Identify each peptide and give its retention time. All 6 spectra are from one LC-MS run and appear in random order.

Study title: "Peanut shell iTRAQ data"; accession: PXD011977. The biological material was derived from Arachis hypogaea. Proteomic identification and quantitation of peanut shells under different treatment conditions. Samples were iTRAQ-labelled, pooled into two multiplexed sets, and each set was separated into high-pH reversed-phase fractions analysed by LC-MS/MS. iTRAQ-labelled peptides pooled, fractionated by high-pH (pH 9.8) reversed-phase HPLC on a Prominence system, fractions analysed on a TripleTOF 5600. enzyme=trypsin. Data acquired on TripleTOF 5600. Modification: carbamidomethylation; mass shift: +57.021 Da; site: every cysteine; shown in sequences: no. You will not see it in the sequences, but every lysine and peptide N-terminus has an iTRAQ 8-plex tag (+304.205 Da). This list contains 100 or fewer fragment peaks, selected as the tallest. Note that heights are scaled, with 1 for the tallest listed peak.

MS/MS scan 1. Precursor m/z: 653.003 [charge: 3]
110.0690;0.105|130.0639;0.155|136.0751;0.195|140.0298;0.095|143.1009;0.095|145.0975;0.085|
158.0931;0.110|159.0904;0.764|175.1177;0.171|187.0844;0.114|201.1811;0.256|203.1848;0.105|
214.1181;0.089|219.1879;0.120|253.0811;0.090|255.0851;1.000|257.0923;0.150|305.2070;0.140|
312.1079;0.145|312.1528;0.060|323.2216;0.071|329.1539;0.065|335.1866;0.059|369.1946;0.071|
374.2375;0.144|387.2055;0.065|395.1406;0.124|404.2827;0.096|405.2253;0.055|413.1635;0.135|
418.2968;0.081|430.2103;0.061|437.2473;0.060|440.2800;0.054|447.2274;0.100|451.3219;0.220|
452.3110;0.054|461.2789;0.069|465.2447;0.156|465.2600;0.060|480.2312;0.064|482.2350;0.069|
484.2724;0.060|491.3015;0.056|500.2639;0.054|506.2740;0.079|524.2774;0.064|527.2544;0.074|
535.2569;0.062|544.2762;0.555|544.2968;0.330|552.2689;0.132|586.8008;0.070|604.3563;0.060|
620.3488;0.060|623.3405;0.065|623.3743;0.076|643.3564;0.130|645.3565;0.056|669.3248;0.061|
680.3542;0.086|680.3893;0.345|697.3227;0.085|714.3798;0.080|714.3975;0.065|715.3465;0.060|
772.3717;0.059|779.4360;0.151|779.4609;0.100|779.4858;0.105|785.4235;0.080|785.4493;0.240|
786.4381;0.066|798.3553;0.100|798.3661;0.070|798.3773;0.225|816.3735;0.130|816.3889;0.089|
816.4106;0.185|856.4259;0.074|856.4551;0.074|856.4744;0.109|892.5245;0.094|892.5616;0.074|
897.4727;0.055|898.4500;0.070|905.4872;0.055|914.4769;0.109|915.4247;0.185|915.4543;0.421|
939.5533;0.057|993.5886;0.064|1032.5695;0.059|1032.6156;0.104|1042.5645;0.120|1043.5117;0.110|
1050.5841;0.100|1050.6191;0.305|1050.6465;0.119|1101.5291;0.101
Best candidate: CSYTVWAAAVPTGGGR (very high, 99%)
Explained peaks: 136.0751 immonium Y | 158.0931 y1-NH3 | 159.0904 immonium W | 175.1177 y1 | 214.1181 int(AAA) | 329.1539 y4-NH3 | 430.2103 y5-NH3 | 437.2473 a1 | 447.2274 y5 | 465.2447 b1 | 524.2774 a2 | 527.2544 y6-NH3 | 544.2762 y6 | 552.2689 b2 | 643.3564 y7 | 697.3227 b3-H2O | 714.3975 y8 | 715.3465 b3 | 785.4235 y9 | 798.3773 b4-H2O | 816.3889 b4 | 856.4551 y10 | 915.4543 b5 | 1101.5291 b6
Elution time: 29.5 minutes

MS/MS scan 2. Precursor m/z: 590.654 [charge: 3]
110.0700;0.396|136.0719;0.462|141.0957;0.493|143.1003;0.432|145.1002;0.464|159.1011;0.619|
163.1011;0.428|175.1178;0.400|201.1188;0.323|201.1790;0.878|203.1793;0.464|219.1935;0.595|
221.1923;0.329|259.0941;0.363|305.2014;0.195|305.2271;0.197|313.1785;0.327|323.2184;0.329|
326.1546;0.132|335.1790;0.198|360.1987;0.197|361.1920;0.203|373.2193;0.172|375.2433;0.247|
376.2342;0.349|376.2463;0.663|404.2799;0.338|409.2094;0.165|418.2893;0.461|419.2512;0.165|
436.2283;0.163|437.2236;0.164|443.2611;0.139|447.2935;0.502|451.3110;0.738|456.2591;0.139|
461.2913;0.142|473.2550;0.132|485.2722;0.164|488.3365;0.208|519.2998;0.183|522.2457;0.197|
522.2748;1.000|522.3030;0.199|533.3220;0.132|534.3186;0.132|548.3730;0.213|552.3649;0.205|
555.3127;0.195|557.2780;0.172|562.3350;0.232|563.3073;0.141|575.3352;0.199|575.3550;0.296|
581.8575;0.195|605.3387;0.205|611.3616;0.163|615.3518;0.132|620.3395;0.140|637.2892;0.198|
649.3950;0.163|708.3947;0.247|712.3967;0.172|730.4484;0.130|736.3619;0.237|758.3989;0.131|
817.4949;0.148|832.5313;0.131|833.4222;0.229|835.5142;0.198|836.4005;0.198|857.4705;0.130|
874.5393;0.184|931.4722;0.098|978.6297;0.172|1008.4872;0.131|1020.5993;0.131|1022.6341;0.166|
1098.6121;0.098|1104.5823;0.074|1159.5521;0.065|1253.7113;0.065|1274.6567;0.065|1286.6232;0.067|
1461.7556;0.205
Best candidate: AAQPPAPPVDPYSR (very high, 99%)
Explained peaks: 175.1178 y1 | 376.2463 b1 | 447.2935 b2 | 522.2748 y4 | 575.3550 b3 | 637.2892 y5 | 736.3619 y6 | 833.4222 y7
Elution time: 13.0 minutes

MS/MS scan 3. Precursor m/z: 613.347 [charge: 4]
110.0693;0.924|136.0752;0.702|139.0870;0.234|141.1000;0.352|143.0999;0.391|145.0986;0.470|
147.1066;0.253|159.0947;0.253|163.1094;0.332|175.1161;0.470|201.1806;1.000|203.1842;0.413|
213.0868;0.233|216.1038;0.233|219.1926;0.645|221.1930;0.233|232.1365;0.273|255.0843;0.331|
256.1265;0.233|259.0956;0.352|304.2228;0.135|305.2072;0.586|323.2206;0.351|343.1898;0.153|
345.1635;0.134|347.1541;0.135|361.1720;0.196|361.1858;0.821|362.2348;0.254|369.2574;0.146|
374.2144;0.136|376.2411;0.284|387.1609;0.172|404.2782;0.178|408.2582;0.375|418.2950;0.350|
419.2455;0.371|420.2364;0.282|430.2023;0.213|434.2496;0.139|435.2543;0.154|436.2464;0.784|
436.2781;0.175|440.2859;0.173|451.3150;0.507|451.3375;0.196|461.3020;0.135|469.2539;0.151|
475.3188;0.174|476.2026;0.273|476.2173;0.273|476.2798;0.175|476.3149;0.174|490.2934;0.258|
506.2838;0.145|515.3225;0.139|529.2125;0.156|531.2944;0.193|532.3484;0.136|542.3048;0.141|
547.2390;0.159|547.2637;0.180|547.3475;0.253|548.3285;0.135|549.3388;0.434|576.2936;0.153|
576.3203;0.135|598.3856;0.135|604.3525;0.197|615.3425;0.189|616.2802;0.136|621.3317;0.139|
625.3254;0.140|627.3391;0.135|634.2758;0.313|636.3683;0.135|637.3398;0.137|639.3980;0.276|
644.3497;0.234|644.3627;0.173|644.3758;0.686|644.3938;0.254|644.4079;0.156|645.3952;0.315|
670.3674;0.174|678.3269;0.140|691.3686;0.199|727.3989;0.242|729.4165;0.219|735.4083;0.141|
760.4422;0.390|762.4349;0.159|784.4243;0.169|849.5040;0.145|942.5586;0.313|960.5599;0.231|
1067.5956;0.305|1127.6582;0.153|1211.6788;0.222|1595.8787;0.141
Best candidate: GIGLDLSHNQLSGPIPASLTR (very high, 99%)
Explained peaks: 110.0693 immonium H | 175.1161 y1 | 362.2348 b1 | 419.2455 y8-NH3(2+) | 475.3188 b2 | 476.2798 y4 | 532.3484 b3 | 627.3391 y6-NH3 | 644.3758 y6 | 670.3674 b10(2+) | 760.4422 b5 | 942.5586 b7-H2O | 960.5599 b7 | 1211.6788 b9
Elution time: 35.9 minutes

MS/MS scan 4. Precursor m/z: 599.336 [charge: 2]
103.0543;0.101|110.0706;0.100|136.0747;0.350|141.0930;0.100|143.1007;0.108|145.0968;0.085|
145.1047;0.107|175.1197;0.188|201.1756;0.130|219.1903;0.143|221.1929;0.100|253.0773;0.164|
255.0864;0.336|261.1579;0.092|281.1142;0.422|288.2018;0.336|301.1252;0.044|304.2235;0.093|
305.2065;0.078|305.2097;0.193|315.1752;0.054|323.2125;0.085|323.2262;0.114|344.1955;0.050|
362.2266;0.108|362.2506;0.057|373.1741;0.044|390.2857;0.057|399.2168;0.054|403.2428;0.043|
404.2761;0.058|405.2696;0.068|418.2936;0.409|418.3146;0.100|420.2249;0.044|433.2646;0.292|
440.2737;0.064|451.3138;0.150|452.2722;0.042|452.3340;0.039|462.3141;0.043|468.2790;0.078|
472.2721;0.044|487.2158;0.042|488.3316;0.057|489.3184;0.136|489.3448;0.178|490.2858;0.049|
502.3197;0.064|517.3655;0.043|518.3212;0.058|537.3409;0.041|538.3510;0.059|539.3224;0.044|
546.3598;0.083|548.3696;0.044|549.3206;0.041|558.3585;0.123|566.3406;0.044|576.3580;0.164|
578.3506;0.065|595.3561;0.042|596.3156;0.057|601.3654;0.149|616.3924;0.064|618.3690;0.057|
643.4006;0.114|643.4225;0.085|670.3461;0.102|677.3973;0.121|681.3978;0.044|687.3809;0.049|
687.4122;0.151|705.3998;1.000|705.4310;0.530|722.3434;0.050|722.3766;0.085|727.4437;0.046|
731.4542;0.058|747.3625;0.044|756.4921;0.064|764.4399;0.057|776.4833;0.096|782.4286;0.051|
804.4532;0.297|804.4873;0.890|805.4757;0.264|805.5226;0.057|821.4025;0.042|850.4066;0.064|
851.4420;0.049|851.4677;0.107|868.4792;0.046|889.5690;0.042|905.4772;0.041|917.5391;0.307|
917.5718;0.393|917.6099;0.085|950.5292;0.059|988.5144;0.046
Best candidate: IASEVLFD (high, 85%); or anything else (very low, 15%)
Explained peaks: 281.1142 y2 | 305.2097 cleaved tag | 418.2936 b1 | 548.3696 a3 | 558.3585 b3-H2O | 576.3580 b3 | 705.3998 b4 | 776.4833 a5 | 804.4873 b5 | 889.5690 a6 | 917.5718 b6
Elution time: 43.3 minutes

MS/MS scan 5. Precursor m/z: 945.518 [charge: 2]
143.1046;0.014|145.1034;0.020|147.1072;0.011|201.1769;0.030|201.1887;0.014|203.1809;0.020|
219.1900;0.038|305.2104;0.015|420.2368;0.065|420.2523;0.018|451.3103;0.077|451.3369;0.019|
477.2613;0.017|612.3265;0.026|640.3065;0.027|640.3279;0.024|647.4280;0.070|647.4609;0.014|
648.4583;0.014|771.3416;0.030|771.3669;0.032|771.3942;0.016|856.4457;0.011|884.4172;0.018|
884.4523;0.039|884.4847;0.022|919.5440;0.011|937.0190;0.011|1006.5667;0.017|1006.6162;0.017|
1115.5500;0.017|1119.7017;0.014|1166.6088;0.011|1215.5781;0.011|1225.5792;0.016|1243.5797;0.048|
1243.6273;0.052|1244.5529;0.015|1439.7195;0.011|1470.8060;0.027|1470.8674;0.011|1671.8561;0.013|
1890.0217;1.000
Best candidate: DGYMISSGQPVK (very high, 99%)
Explained peaks: 305.2104 cleaved tag | 420.2368 b1 | 451.3103 y1 | 477.2613 b2 | 612.3265 a3 | 640.3279 b3 | 647.4280 y3 | 771.3669 b4 | 884.4523 b5 | 919.5440 y6 | 937.0190 parent-NH3(2+) | 1006.5667 y7 | 1115.5500 b8 | 1225.5792 b9-H2O | 1243.5797 b9 | 1439.7195 b11 | 1470.8060 y11 | 1890.0217 parent
Elution time: 14.3 minutes

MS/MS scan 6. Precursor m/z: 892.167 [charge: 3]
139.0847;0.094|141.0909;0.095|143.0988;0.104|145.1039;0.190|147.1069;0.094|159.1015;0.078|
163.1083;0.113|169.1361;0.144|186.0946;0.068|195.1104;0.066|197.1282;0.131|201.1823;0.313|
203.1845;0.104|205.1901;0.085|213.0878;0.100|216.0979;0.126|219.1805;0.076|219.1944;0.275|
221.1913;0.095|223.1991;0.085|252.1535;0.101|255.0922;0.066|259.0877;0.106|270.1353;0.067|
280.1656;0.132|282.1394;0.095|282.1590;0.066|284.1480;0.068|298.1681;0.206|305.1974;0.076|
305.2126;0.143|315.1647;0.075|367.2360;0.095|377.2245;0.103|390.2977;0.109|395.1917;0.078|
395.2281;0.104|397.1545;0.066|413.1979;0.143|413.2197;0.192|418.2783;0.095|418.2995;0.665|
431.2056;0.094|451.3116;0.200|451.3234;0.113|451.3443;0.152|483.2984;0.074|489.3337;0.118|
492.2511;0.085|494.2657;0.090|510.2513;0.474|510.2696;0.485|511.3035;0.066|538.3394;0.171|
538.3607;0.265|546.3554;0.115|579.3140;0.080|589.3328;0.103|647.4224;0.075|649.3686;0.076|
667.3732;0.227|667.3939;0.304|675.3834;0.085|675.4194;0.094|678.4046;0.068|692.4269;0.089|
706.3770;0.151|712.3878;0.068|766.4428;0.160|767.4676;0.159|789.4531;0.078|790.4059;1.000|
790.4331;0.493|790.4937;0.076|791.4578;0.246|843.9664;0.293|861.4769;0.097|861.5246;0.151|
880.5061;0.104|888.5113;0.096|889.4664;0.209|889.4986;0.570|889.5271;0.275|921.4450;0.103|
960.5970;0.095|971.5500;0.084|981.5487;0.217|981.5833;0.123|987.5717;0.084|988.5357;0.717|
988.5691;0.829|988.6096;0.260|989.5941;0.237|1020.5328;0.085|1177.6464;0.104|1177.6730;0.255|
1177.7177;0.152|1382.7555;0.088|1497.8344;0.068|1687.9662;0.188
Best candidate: LAGEDVVPPSLDPVTNVESK (very high, 99%)
Explained peaks: 305.2126 cleaved tag | 315.1647 int(VTN) | 390.2977 a1 | 395.2281 int(PPSL) | 418.2995 b1 | 451.3234 y1 | 489.3337 b2 | 538.3607 y2 | 546.3554 b3 | 589.3328 y8(2+) | 667.3939 y3 | 790.4331 b5 | 843.9664 y13(2+) | 880.5061 y5 | 889.4986 b6 | 981.5487 y6 | 988.5691 b7 | 1177.6730 y8 | 1497.8344 b12
Elution time: 36.7 minutes